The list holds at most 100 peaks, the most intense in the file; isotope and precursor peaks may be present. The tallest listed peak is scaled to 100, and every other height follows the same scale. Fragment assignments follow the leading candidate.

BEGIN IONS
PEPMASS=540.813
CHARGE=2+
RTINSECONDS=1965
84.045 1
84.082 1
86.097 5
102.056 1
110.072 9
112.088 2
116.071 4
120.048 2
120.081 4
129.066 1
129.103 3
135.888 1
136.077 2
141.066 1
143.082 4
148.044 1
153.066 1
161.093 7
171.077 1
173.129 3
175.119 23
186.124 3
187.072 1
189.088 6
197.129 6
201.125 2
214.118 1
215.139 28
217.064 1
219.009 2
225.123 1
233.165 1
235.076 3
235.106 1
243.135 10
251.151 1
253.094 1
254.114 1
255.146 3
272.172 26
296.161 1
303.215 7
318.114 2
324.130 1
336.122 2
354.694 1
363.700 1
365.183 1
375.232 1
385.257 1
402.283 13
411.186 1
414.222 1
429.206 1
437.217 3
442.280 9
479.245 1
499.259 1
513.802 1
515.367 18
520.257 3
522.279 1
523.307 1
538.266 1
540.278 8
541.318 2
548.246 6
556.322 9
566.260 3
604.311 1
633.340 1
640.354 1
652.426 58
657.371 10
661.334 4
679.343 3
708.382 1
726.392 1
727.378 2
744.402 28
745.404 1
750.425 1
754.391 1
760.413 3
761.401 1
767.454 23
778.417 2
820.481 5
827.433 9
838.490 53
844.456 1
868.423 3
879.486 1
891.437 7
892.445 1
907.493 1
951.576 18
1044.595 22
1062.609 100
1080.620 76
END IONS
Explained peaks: imm E-H2O (84.045), imm K-NH3 (84.082), imm L/I (86.097), a1 (102.056), imm H (110.072), imm R-NH3 (112.088), y1 (175.119), internal AD (187.072), a2 (215.139), b2-H2O (225.123), b2 (243.135), internal HL (251.151), internal DH (253.094), b3-H2O (296.161), y2 (303.215), internal ADH (324.130), y3-NH3 (385.257), y3 (402.283), b4-H2O (411.186), internal LADH (437.217), y4 (515.367), a5 (538.266), b5-H2O (548.246), b5 (566.260), y5 (652.426), b6-H2O (661.334), b6 (679.343), y6-NH3 (750.425), y6 (767.454), b7 (778.417), y7-H2O (820.481), y7 (838.490), y8 (951.576), precursor (1080.620)
Proposed sequence: ELADHLVKR (confidence 99%)
Theoretical neutral mass: 1079.6087 Da; Matched intensity: 54%; Cleavages seen: 8 of 8; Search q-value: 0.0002; Order not fixed by the main ion series: none

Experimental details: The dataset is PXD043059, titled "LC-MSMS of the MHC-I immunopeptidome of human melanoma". The sample derives from Homo sapiens. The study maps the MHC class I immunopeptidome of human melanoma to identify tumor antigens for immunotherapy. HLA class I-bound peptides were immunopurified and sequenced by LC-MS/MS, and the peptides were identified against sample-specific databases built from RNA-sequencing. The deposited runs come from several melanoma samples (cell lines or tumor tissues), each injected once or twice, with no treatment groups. Recorded for this sample: extract: MHC class I immunoprecipitated peptides. Data were acquired on peptides that had not been treated with a protease. What were the spectra measured on? orbitrap.